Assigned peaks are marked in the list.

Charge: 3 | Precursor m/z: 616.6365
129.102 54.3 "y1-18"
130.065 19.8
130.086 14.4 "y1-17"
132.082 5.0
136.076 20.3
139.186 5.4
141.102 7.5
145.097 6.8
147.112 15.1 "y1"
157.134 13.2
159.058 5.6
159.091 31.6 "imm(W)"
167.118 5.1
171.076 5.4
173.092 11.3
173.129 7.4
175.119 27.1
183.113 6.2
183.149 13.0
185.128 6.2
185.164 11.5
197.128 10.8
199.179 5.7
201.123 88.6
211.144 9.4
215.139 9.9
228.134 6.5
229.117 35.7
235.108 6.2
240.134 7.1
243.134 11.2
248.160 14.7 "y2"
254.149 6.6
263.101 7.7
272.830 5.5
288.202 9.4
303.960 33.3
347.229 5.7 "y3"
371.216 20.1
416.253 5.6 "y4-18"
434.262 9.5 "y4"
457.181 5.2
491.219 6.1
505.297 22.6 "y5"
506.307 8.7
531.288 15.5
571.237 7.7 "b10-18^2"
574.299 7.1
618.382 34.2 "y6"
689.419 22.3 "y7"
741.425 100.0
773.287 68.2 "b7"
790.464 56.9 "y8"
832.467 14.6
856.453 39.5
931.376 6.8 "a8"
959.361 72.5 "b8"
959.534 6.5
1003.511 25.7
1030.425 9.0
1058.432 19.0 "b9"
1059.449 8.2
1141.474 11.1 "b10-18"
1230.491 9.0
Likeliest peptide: C(pyrocam)DVSRGDWVTALASVTK (confidence 0.65)

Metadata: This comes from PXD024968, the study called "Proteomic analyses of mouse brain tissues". Species of origin: Mus musculus. The peptides result from digestion with trypsin. Fragmentation by HCD; spectra measured on Q Exactive HF.